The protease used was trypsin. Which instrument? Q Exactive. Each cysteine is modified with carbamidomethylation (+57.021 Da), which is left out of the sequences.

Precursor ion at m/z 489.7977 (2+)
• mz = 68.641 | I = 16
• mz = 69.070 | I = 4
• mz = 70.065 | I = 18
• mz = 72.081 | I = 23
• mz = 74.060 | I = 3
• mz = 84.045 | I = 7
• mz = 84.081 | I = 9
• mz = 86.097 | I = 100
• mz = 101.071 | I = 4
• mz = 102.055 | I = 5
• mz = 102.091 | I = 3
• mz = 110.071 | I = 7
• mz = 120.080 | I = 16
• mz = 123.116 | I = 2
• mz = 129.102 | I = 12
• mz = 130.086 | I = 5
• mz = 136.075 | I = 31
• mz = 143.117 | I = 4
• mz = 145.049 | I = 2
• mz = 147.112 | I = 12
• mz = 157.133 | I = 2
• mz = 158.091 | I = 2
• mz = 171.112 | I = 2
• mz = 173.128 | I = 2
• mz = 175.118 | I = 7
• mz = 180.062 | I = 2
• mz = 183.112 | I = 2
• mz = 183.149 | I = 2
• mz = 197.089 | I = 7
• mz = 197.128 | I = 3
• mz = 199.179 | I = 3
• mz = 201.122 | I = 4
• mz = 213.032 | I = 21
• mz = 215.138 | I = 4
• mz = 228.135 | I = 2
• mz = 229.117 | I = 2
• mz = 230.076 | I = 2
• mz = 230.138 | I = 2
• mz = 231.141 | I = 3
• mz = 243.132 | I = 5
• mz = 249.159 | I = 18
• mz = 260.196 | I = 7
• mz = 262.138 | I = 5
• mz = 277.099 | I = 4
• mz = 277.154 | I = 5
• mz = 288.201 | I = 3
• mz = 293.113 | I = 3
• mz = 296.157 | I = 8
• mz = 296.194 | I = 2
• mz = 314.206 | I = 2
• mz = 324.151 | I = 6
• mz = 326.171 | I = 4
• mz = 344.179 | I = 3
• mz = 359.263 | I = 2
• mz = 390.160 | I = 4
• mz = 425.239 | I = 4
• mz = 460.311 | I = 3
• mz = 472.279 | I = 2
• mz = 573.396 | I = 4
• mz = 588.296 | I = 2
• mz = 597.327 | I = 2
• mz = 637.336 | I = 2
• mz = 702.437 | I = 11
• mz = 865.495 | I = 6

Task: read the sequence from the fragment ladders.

At charge 2+, a precursor m/z of 489.7977 gives a neutral mass of 977.581 Da.

The y ions, taken from the C-terminus, build up from water plus a proton (19.018):
y1 147.112: +128.094 = K
y2 260.196: +113.084 = L/I
y3 359.263: +99.067 = V
y4 460.311: +101.048 = T
y5 573.396: +113.085 = L/I
y6 702.437: +129.041 = E
y7 865.495: +163.058 = Y
Gap between the last y ion and the whole peptide (MH+): 113.09 = L/I

Matched peptide: IYELTVIK. Calculated mass: 977.580 Da. The ladders do not distinguish L from I.

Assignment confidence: probable
Matched peaks: immonium L/I 86.097; immonium Y 136.075; immonium V 72.081; a2 249.159; y1-18 129.102; y1 147.112; y6 702.437; immonium K-17 84.081; y2 260.196; immonium E-18 84.045; y7 865.495; b2 277.154; immonium E 102.055; y1-17 130.086; int EL 243.132; int TV 201.122; int LT 215.138; int ELT-18 326.171; y5 573.396; immonium T 74.060; int YE 293.113; y4 460.311; int LT-18 197.128; int ELT 344.179; int TV-28 173.128; y3 359.263; int LTV-18 296.194; int TV-18 183.112; int LTV 314.206